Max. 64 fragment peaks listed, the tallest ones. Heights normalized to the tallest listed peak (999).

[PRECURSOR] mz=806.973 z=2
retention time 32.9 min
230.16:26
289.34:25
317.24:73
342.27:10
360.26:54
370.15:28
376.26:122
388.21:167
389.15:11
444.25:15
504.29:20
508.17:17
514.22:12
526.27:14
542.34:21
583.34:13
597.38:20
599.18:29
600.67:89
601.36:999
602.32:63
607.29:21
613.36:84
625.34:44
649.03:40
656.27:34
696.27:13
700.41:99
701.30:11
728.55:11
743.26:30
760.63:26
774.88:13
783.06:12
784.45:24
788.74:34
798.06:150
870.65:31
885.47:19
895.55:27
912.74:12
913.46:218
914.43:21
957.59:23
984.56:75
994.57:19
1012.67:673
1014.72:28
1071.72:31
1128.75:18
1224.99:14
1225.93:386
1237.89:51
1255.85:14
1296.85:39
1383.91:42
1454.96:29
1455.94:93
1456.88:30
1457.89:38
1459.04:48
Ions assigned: 376.26 -> y1 +K[+229.1629] | 504.29 -> y2 +Q | 601.36 -> y3 +P | 700.41 -> y4 +V | 870.65 -> y5 +K[+42.0106] | 957.59 -> y6 +S | 1014.72 -> y7 +G | 1071.72 -> y8 +G | 1225.93 -> y10 +PG | 613.36 -> y10^2+ | 1296.85 -> y11 +A | 649.03 -> y11^2+ | 317.24 -> b1 +[+229.1629]-S | 388.21 -> b2 +A | 542.34 -> b4 +PG | 599.18 -> b5 +G | 656.27 -> b6 +G | 743.26 -> b7 +S | 913.46 -> b8 +K[+42.0106] | 1012.67 -> b9 +V | 1237.89 -> b11 +PQ | 370.15 -> b2-H2O | 895.55 -> b8-H2O | 994.57 -> b9-H2O | 289.34 -> a1 | 360.26 -> a2 | 984.56 -> a9 | 798.06 -> prec-H2O^2+ | 389.15 -> b2 isotope | 602.32 -> y3 isotope | 701.30 -> y4 isotope | 914.43 -> b8 isotope
Peptide: [+229.1629]-SAPGGGSK[+42.0106]VPQK[+229.1629]
Probability correct: 99%
Lower-ranked matches: none found
PTMs: a TMT 6/10/11-plex tag on the N-terminus, acetylation on K8 and a TMT 6/10/11-plex tag on K12 | Formula: C65[13C]8H123N17[15N]2O21 | Calculated mass: 1611.9350 Da | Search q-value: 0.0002 | Observed mass: 1611.931 Da | Residues whose order the peaks leave open: P3-G4

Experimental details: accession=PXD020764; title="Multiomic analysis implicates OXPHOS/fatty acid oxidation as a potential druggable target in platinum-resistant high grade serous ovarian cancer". Organism: Homo sapiens. Experimental condition: material: cells; health: high grade serous ovarian cancer; extract: acetyl-lysine peptide enrichment (acetylome); multiplexed conditions: cell line pairs (platinum-sensitive and resistant), carboplatin 8 h, 24 h or vehicle, plus bridge channel. Protein cleavage by trypsin. Spectra were recorded on Orbitrap Fusion using CID fragmentation. Fragment masses are of low resolution, good to about 0.5 m/z.